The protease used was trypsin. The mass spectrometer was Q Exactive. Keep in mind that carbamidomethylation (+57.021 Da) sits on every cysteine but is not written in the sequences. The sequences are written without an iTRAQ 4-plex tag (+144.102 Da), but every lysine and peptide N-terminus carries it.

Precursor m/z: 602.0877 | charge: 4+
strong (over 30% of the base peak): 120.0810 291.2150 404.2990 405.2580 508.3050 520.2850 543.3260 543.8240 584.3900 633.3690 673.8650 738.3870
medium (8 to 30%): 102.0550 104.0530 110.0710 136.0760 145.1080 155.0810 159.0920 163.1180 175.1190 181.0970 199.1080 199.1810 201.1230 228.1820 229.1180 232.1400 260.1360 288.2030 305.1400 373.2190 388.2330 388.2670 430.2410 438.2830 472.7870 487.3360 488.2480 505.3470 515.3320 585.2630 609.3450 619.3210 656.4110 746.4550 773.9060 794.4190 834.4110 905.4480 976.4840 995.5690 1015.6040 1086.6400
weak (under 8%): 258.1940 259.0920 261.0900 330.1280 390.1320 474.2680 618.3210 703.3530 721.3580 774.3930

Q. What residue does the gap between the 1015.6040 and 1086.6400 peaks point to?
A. Peak-to-peak difference 71.0360; matches alanine (A), residue mass 71.0371.

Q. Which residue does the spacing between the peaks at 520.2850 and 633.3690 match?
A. A gap of 113.0840 fits leucine or isoleucine (L/I), residue mass 113.0841.

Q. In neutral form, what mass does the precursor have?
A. Applying (m/z − 1.00728) × 4 yields 2404.322 Da.

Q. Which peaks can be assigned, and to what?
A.
y1+ +K 291.2150
y2+ +N 405.2580
y3+ +D 520.2850
y4+ +L 633.3690
y5+ +I 746.4550
b6++ 472.7870
b7+ +A 1015.6040
b7++ 508.3050
b8+ +A 1086.6400
b8++ 543.8240
b9++ +M 609.3450
b10++ +E 673.8650
b11++ +E 738.3870
b12++ +A 773.9060
y2-NH3+ 388.2330
internal-DL-CO 201.1230
internal-DL 229.1180
internal-EE 259.0920
internal-ME 261.0900
internal-EEA 330.1280
internal-MEE 390.1320
imm E 102.0550
imm M 104.0530
intact tag 145.1080

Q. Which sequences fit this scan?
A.
1. KIEDLGAAMEEALILDNK [near certain]

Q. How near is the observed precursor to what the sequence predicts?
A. The theoretical value, m/z 602.0885, yields a relative error of -1.3 ppm.

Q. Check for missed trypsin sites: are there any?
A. Missed after K1; count 1.